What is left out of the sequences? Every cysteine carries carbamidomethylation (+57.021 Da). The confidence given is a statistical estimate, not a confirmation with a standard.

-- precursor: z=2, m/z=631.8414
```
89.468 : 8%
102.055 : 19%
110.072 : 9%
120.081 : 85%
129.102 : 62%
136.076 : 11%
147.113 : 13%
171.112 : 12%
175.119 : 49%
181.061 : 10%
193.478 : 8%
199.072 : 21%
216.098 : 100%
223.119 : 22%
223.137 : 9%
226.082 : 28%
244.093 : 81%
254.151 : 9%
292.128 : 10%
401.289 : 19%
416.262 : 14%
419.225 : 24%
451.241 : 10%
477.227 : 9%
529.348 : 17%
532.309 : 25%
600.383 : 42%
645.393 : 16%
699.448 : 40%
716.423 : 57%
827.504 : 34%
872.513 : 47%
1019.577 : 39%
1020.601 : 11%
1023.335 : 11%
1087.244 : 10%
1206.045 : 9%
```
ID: NEFGVAILNSAK
Chance of being right: 0.99
Modified residues: none; Formula: C56H91N15O18; Precursor mass error: +1.3 ppm; Intensity explained: 57%; Bond coverage: 7 of 11; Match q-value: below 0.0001; Protein match: Putative glyceraldehyde-3-phosphate dehydrogenase, phosphorylating (gap, A0A060HNE8); Position in protein: 278-289; Protein's organism: Nitrososphaera viennensis; Order not shown by the fragments: N1-E2, G4-V5, N9-A11
Identified fragments: 102.055 is imm(E) | 120.081 is imm(F) | 129.102 is y1-H2O | 147.113 is y1 | 171.112 is VA internal | 216.098 is a2 | 226.082 is b2-H2O | 244.093 is b2 | 419.225 is y4 | 532.309 is y5 | 645.393 is y6 | 716.423 is y7 | 872.513 is y9

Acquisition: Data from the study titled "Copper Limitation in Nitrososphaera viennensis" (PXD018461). Sample: Nitrososphaera viennensis EN76. The sample: strain: EN76; material: cells; treatment: copper limitation (TETA chelator); time: 13 days; extract: TRIzol protein extract. Enzyme: trypsin. Spectrometer: Q Exactive Plus. These are deconvoluted peaks, so an ion of higher charge, the precursor included, can appear at its 1+ m/z.